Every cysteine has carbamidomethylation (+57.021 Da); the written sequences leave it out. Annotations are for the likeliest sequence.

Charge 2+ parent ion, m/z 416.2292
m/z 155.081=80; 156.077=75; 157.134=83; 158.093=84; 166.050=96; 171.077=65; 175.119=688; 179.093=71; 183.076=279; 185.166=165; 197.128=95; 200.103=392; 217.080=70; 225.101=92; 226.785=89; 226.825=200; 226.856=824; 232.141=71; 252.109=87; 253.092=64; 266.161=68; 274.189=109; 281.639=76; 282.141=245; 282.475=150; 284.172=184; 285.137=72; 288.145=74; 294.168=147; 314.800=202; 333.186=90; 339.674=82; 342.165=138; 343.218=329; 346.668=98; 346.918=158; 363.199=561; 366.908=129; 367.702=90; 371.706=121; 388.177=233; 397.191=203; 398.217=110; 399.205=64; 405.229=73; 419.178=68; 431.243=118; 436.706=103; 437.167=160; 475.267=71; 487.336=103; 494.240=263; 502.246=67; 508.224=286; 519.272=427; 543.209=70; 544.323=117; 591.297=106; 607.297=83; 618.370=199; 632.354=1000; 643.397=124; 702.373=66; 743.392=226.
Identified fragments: 158.093: y1-NH3; 175.119: y1; 183.076: b2-NH3; 200.103: b2; 274.189: y2; 405.229: y3; 502.246: y4-NH3; 519.272: y4; 632.354: y5; 743.392: y6-NH3
Putative IDs: {"AQLNMVR": "99%"}
Bond coverage: 5 of 6; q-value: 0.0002; From protein: Probable GTP-binding protein EngB (engB, Q8X8H0); Organism: Escherichia coli; Residues the ladder does not order: A1-Q2

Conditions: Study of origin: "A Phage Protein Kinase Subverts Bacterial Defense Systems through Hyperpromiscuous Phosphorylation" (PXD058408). Sample from Escherichia coli. The digest was prepared with trypsin. The fragments were produced by HCD.